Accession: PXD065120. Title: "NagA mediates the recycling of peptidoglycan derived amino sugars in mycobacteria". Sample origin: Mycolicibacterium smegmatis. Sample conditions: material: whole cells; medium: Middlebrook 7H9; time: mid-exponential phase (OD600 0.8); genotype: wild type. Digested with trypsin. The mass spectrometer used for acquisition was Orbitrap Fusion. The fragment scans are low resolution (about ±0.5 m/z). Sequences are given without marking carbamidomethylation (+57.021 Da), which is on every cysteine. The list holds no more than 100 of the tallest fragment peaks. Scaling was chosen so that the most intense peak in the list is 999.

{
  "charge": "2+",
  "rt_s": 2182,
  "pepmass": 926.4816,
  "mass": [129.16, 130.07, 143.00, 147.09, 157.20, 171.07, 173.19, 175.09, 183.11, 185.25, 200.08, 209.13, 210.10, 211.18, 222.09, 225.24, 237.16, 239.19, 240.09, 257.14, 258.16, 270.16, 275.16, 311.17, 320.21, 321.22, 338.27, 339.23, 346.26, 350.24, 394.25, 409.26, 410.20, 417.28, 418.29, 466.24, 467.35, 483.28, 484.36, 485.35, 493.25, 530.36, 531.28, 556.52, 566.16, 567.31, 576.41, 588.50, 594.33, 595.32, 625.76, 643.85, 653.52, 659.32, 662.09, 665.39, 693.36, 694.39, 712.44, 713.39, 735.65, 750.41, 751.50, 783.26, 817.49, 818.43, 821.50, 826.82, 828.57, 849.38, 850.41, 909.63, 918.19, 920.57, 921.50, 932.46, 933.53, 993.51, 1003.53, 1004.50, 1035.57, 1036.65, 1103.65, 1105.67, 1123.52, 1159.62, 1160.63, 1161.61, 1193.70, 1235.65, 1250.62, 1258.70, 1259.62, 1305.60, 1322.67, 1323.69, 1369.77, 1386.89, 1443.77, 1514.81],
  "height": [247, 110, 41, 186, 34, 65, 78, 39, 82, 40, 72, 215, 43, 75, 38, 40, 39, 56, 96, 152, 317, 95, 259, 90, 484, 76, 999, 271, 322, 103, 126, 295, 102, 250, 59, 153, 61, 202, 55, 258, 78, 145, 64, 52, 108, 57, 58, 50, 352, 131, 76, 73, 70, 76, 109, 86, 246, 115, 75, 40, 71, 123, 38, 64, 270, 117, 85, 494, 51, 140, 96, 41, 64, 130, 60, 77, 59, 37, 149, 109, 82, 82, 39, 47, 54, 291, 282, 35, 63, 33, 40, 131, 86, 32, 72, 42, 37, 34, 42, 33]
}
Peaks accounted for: 147.09: y1; 275.16: y2; 346.26: y3; 417.28: y4; 530.36: y5; 659.32: y6; 817.49: y8; 932.46: y9; 1003.53: y10; 1159.62: y12; 1258.70: y13; 1386.89: y14; 1443.77: y15; 1514.81: y16; 826.82: y17^2+; 338.27: b3; 409.26: b4; 466.24: b5; 594.33: b6; 693.36: b7; 750.41: b8; 849.38: b9; 920.57: b10; 1035.57: b11; 1193.70: b13; 1322.67: b14; 662.09: b14^2+; 129.16: y1-18; 257.14: y2-18; 258.16: y2-17; 1369.77: y14-17; 183.11: b2-18; 320.21: b3-18; 576.41: b6-18; 1305.60: b14-17; 173.19: a2; 665.39: a7; 821.50: a9; 410.20: b4 iso1; 418.29: y4 iso1; 467.35: b5 iso1; 531.28: y5 iso1; 595.32: b6 iso1; 694.39: b7 iso1; 751.50: b8 iso1; 818.43: y8 iso1; 850.41: b9 iso1; 921.50: b10 iso1; 1004.50: y10 iso1; 1259.62: y13 iso1; 1323.69: b14 iso1
Candidate: SIHAGQVGVADGTELAAQK, probability 99%
Modifications: none
Chemical formula: C78H130N24O28
Error: +0.0 ppm
Matched intensity: 68%
Bonds covered: 16 of 18
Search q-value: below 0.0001
Protein: Urocanate hydratase (hutU, A0QRN3)
Location: 493-511
Organism: Mycolicibacterium smegmatis
Precursor neutral mass: 1850.949 Da
Residues whose order the peaks leave open: S1-I2, G12-T13